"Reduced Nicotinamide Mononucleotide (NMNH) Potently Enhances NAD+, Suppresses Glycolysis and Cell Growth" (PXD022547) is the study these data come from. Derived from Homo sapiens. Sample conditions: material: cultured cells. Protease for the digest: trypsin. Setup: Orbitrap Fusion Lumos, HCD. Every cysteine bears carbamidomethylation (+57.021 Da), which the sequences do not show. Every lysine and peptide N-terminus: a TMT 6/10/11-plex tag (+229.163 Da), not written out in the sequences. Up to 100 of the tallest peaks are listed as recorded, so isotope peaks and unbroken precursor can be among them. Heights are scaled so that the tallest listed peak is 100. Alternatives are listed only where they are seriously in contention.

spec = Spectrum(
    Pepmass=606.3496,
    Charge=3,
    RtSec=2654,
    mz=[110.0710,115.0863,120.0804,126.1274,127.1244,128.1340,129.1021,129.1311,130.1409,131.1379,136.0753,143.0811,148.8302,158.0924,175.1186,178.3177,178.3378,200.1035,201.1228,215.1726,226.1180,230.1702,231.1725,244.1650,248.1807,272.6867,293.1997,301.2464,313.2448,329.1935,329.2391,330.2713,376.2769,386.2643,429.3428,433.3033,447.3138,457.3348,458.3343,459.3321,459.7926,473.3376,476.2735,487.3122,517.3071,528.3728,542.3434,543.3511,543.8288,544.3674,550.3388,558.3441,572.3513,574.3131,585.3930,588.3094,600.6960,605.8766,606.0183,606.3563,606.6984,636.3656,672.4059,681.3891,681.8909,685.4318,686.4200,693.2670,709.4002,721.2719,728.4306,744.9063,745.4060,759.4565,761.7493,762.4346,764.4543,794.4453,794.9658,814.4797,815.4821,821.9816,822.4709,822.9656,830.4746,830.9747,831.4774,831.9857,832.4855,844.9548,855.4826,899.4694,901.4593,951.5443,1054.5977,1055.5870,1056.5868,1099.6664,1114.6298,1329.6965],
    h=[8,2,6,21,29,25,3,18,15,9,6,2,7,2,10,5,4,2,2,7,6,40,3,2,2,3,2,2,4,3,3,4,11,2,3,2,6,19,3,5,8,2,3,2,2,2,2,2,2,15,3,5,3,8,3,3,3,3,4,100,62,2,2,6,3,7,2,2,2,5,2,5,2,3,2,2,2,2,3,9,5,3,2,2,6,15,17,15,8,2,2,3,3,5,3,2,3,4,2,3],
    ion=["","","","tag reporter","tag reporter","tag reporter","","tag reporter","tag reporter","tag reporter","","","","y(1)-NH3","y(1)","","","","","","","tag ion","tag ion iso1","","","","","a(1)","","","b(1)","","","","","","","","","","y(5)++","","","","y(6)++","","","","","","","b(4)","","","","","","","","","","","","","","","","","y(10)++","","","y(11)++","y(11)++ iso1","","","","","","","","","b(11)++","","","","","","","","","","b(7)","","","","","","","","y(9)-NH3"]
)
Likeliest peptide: VAASPEDIKLCR (prob. 0.90)
Mods: only the fixed ones; Bonds covered: 6 of 11